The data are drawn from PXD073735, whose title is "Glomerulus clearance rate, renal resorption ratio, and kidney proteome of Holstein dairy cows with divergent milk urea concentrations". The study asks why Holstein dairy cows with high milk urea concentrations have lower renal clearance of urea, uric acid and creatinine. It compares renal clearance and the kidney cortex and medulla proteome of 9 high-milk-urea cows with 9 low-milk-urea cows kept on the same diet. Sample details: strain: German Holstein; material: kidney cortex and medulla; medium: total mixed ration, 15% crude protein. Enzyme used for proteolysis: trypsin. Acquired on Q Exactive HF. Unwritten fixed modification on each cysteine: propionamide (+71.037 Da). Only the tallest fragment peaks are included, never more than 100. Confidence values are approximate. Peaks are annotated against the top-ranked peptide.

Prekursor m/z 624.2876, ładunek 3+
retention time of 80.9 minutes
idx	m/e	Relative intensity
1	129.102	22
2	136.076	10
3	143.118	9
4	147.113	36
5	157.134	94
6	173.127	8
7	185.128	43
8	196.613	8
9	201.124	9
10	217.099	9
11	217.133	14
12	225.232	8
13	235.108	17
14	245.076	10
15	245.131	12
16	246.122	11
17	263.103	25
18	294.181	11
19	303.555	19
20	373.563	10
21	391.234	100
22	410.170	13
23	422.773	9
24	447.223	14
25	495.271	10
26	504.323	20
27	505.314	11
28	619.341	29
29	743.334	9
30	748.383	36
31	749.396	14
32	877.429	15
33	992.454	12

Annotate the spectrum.
391.234 y3, 157.134 a2, 185.128 b2, 748.383 y6, 147.113 y1, 619.341 y5, 263.103 internal FD, 129.102 y1-H2O, 504.323 y4, 235.108 internal FD-CO, 877.429 y7, 447.223 b4, 410.170 internal FDF, 992.454 y8, 294.181 y2, 245.076 internal DE

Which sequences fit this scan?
{"ALFDFNGNDEEDLPFK": "99%"}

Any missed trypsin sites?
None were missed.

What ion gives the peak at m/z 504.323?
m/z 504.323 is assigned as y4, that is, the last 4 residues (LPFK), charge 1+.